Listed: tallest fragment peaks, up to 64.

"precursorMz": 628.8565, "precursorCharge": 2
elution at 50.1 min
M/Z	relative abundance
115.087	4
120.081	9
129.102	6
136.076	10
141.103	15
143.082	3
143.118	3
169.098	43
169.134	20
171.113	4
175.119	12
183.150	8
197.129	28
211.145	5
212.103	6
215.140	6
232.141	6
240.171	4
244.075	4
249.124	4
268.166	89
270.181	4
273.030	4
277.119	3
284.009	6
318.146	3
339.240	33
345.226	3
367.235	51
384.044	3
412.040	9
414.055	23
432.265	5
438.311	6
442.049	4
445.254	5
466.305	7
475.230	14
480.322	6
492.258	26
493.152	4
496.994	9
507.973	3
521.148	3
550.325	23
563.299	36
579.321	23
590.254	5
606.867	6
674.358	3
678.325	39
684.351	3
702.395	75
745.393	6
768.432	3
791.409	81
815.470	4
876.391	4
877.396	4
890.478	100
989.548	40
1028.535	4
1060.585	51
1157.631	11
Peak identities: internal PA-28 (141.103), internal AV-28 (143.118), internal PA (169.098), a2 (169.134), internal AV (171.113), y1 (175.119), b2 (197.129), a3 (240.171), b3 (268.166), internal AVV (270.181), a4 (339.240), y3 (345.226), b4 (367.235), a5 (438.311), b5 (466.305), internal PAVVI (480.322), y5 (563.299), y11^2+ (579.321), y6 (678.325), y7 (791.409), y8 (890.478), y9 (989.548), y10 (1060.585), y11 (1157.631)
Suggested sequence: VPAVVIDMSGLR (high)
Formula: C55H97N15O16S
Bonds covered: 9 of 11
Protein: Plastin-2 (LCP1, P13796)
Location: 315-326
Taxon: Homo sapiens

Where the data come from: The sample material stems from Homo sapiens. Precursor fragmentation: HCD.